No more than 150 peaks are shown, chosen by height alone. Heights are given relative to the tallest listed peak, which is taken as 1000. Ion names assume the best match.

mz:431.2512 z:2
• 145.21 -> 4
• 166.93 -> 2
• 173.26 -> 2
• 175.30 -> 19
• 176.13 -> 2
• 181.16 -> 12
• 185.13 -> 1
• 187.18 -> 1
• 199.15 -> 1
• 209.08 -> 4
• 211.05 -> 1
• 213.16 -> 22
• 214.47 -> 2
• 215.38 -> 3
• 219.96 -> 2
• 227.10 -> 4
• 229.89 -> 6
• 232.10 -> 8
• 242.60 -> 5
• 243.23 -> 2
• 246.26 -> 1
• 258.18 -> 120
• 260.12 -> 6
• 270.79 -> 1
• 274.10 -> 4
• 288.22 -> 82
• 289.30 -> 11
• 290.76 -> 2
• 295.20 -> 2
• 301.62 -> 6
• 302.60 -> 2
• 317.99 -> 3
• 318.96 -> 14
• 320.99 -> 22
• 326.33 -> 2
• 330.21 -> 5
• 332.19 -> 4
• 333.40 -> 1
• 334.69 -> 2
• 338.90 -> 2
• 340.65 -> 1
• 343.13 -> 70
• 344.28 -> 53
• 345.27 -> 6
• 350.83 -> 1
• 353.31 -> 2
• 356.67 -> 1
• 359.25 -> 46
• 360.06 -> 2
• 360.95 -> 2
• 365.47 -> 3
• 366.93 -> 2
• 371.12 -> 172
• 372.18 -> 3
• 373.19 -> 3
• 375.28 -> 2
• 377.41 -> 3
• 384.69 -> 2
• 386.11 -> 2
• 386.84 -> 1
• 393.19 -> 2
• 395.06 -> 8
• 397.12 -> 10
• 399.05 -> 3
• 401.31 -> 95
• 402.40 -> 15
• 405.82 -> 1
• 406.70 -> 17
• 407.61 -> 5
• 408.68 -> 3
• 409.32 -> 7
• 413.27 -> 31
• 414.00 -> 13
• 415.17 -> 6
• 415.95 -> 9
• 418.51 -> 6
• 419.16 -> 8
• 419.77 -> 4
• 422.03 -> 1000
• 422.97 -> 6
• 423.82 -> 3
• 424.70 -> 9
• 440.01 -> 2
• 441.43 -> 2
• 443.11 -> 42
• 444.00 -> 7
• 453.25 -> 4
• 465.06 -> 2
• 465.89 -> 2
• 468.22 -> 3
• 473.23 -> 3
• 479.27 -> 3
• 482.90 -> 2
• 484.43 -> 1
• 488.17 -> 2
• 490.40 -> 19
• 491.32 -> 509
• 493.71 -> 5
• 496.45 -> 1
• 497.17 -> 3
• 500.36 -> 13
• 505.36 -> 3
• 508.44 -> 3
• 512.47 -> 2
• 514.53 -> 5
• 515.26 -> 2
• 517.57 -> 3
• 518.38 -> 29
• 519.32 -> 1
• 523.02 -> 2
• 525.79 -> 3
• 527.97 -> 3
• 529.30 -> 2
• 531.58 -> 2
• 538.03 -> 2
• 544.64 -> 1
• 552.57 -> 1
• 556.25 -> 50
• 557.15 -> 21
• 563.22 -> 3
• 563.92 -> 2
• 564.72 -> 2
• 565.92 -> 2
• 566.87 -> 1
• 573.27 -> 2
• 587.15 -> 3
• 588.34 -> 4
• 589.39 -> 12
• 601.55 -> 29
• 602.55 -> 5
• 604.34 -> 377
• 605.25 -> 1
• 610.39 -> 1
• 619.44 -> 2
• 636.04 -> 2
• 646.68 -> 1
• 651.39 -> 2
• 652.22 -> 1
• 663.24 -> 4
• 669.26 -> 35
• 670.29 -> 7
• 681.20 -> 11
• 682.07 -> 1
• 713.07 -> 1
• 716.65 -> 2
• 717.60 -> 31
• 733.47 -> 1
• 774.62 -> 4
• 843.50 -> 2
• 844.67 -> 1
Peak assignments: 344.28 [y2] | 491.32 [y3] | 604.34 [y4] | 717.60 [y5] | 359.25 [y5^2] | 258.18 [b3] | 371.12 [b4] | 518.38 [b5] | 422.03 [p-H2O^2] | 372.18 [b4 iso1] | 519.32 [b5 iso1] | 605.25 [y4 iso1]
Peptide matches:
1) SGLIFYR(+6.02) | 0.99
Mods: a heavy SILAC label on R7
Monoisotopic mass: 860.4852 Da
Mass error: +3.1 ppm
Intensity explained: 70%
Bonds covered: 4 of 6
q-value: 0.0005
Protein match: Serine hydroxymethyltransferase, mitochondrial (Shmt2, Q9CZN7)
Residues whose order the peaks leave open: S1-G2, Y6-R7

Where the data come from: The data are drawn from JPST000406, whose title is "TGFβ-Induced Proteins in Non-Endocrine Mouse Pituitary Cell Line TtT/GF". Organism(s): Mus musculus. The protease here was trypsin. Instrument for these spectra: LTQ Orbitrap. Fragment tolerance: 0.5 m/z.